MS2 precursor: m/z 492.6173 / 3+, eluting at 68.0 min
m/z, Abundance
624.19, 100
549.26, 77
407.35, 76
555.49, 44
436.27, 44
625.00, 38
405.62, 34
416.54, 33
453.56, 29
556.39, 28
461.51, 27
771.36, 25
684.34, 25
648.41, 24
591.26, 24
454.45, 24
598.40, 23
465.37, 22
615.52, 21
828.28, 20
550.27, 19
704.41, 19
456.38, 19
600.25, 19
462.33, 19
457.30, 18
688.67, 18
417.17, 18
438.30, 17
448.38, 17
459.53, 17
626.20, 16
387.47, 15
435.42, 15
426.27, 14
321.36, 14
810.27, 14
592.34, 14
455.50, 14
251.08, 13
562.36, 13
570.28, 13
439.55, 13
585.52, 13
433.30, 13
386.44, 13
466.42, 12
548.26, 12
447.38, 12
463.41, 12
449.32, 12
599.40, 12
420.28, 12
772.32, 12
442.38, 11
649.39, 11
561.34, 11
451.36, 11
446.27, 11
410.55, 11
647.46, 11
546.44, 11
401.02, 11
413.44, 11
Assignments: 321.36 y2+ +R[Label:13C(6)15N(4)]K[Label:13C(6)15N(2)], 436.27 y3+ +D, 549.26 y4+ +L, 648.41 y5+ +V, 624.19 y10++, 416.54 y10+++, 828.28 b7+, 405.62 b7-H2O++, 550.27 y4+ 13C, 649.39 y5+ 13C
Hits: {"VEHLTTFVLDR[Label:13C(6)15N(4)]K[Label:13C(6)15N(2)]": "firm, 99%"}
Theoretical neutral mass: 1474.8263 Da
Share of listed intensity explained: 28%
Backbone bonds with an ion: 5 of 11
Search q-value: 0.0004
Precursor neutral mass: 1474.830 Da
Residues whose order the peaks leave open: V1-E2, H3-F7, R11-K12

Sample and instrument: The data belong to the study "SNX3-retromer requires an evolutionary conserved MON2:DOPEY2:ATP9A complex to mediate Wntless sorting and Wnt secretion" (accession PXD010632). The material is from Homo sapiens. Experimental condition: strain: RPE-1; material: cell lysate; extract: GFP nanotrap immunoprecipitation; silac channels: GFP (light), GFP-SNX3 (medium), GFP-SNX12 (heavy). Protein cleavage by trypsin. Tandem mass spectra were obtained on LTQ Orbitrap Velos by means of CID fragmentation. Fragment m/z values are accurate only to about 0.5.